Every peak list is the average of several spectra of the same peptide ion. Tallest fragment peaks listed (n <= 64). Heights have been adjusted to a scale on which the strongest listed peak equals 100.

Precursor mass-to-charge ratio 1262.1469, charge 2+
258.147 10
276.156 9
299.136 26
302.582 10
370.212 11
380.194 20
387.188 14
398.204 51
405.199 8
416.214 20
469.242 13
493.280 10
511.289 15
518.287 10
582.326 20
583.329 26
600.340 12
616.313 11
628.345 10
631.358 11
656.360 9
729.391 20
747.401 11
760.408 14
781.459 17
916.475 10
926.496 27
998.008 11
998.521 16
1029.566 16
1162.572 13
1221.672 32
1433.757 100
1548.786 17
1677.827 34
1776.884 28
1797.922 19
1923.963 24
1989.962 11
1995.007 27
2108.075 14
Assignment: GGTTVIAFVEDPDGYKIELIEEK
How sure: 0.99
PTMs: none | Source protein: Lactoylglutathione lyase (gloA, P0AC81) | Position in protein: 105-127 | Protein's organism: Escherichia coli
Labelled peaks:
258.147 10 y2-H2O
276.156 9 y2
299.136 26 b4-H2O
302.582 10 unassigned
370.212 11 unassigned
380.194 20 unassigned
387.188 14 y3-H2O
398.204 51 b5-H2O
405.199 8 y3
416.214 20 b5
469.242 13 unassigned
493.280 10 unassigned
511.289 15 b6-H2O
518.287 10 y4
582.326 20 b7-H2O
583.329 26 unassigned
600.340 12 b7
616.313 11 unassigned
628.345 10 unassigned
631.358 11 y5
656.360 9 unassigned
729.391 20 b8-H2O
747.401 11 b8
760.408 14 y6
781.459 17 unassigned
916.475 10 unassigned
926.496 27 unassigned
998.008 11 y17 2+
998.521 16 y17 2+ isotope
1029.566 16 unassigned
1162.572 13 unassigned
1221.672 32 y10
1433.757 100 y12
1548.786 17 y13
1677.827 34 y14
1776.884 28 y15
1797.922 19 unassigned
1923.963 24 y16
1989.962 11 unassigned
1995.007 27 y17
2108.075 14 y18

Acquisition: organism=Escherichia coli. Ions fragmented via HCD.